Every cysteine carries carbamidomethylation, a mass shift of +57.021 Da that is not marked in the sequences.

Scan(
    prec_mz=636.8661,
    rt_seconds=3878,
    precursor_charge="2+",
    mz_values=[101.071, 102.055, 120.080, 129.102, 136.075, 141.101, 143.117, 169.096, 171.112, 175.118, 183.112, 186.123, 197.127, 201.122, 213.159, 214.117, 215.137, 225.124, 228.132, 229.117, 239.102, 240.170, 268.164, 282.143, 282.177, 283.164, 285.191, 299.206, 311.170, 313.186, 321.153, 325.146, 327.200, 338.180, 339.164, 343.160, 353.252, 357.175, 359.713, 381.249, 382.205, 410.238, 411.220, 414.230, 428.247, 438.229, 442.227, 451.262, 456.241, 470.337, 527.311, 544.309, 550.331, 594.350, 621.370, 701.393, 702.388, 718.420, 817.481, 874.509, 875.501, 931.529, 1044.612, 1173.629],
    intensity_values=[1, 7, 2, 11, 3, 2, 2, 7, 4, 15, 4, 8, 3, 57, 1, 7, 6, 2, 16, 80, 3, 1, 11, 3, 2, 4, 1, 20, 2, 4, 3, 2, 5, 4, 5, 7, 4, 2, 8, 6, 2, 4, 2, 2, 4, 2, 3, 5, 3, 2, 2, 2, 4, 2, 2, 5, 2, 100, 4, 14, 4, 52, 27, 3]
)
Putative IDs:
1. VEIGGVPAVIYR - 0.99
Molecular formula: C59H97N15O16 | Precursor mass error: -4.8 ppm | Matched intensity: 80% | Cleavages seen: 10 of 11 | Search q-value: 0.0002 | Neutral mass: 1271.718 Da
Identified fragments: 102.055 is imm(E) | 136.075 is imm(Y) | 141.101 is internal-PA-CO | 143.117 is internal-IG-CO | 169.096 is internal-PA | 171.112 is internal-IG | 175.118 is y1 | 197.127 is internal-VP | 201.122 is a2 | 213.159 is internal-VI | 214.117 is internal-GGV | 228.132 is internal-IGG | 229.117 is b2 | 268.164 is internal-VPA | 311.170 is internal-GGVP | 321.153 is y2-NH3 | 327.200 is internal-IGGV | 338.180 is y2 | 357.175 is internal-EIGG | 359.713 is y6^2 | 381.249 is internal-PAVI | 428.247 is a5 | 438.229 is b5-H2O | 451.262 is y3 | 456.241 is b5 | 544.309 is internal-PAVIY | 550.331 is y4 | 621.370 is y5 | 701.393 is y6-NH3 | 718.420 is y6 | 817.481 is y7 | 874.509 is y8 | 931.529 is y9 | 1044.612 is y10

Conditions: Source species: Nitrospira moscoviensis. Conditions of this sample: run type: fraction series; strain: M-1; genome: NZ_CP011801.1; material: cells; medium: NOB mineral salts medium with nitrite; setting: membrane bioreactor, steady state; extract: soluble protein fraction, high pH reversed-phase fractionated; fraction: high pH fraction 5. Protein digestion was performed with trypsin. The spectra were recorded on Q Exactive.